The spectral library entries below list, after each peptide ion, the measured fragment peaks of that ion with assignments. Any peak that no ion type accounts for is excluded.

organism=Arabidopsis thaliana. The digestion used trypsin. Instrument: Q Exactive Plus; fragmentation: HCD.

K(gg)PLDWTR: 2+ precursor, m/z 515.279
159.09	8 (immonium W);
175.12	46 (y1+);
340.20	12 (b2+);
394.21	16 (y6++);
453.28	9 (b3+);
462.25	27 (y3+);
577.27	19 (y4+);
787.41	100 (y6+)
Confidence: very strong, 98%

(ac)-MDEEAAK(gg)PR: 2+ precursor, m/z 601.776
102.06	32 (immonium E);
146.06	22 (a1+);
174.06	61 (b1+);
175.12	75 (y1+);
272.17	94 (y2+);
289.08	42 (b2+);
374.12	35 (int DEE);
418.12	17 (b3+);
514.31	40 (y3+);
547.17	24 (b4+);
585.35	79 (y4+);
618.20	25 (b5+);
656.38	100 (y5+);
785.43	50 (y6+);
914.46	41 (y7+);
1029.49	42 (y8+)
Confidence: very strong, 99%

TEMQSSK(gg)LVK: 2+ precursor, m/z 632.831
101.07	6 (immonium Q);
102.06	5 (immonium E);
104.05	20 (immonium M);
129.10	17 (y1-H2O+);
130.09	15 (y1-NH3+);
147.11	34 (y1+);
203.10	83 (a2+);
231.10	100 (b2+);
246.18	13 (y2+);
260.11	23 (int MQ);
330.18	3 (int SK(gg));
344.13	4 (b3-H2O+);
347.14	4 (int MQS);
356.23	4 (int K(gg)L);
359.27	6 (y3+);
362.14	7 (b3+);
443.26	6 (y7-H2O++);
443.75	5 (y7-NH3++);
455.30	5 (int K(gg)LV);
490.20	6 (b4+);
508.78	6 (y8-H2O++);
517.79	35 (y8++);
688.43	26 (y5+);
775.47	78 (y6+);
885.51	5 (y7-H2O+);
886.50	14 (y7-NH3+);
903.53	41 (y7+);
1034.56	75 (y8+)
Confidence: very strong, 99%